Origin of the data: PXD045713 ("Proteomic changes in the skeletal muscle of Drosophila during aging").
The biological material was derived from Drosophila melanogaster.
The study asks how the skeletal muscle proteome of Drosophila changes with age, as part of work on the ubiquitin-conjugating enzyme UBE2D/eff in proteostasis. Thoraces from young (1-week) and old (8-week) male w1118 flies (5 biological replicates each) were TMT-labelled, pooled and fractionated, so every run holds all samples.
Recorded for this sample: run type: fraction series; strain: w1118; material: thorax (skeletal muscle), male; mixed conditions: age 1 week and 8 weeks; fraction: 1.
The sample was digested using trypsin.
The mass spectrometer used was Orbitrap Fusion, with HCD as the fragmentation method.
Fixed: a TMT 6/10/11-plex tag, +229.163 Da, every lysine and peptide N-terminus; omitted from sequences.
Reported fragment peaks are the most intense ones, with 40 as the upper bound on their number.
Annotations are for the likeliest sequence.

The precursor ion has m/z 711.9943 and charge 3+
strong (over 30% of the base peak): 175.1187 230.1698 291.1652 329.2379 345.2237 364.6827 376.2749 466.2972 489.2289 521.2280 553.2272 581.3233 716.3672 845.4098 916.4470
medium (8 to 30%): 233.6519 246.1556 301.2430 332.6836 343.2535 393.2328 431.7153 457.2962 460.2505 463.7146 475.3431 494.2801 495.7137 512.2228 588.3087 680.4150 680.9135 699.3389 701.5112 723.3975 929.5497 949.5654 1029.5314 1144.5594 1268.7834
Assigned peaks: 175.1187 is y1, 246.1556 is y2, 345.2237 is y3, 460.2505 is y4, 588.3087 is y5, 716.3672 is y6, 845.4098 is y7, 916.4470 is y8, 1029.5314 is y9, 1144.5594 is y10, 329.2379 is b1, 466.2972 is b2, 233.6519 is b2 2+, 581.3233 is b3, 291.1652 is b3 2+, 364.6827 is b4 2+, 495.7137 is b6 2+, 553.2272 is b7 2+, 699.3389 is y6-NH3, 301.2430 is a1, 230.1698 is cleaved tag
Matches:
  VHDM[Oxidation]M[Oxidation]DDIAEQQDVAR 99%
Mods: oxidation on M4 and oxidation on M5 | Chemical formula: C83[13C]4H141N24[15N]O33S2 | Calculated monoisotopic mass: 2132.9670 Da | Explained intensity: 64% | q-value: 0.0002 | Source protein: Charged multivesicular body protein 4 (shrb, Q8T0Q4) | Observed mass: 2132.961 Da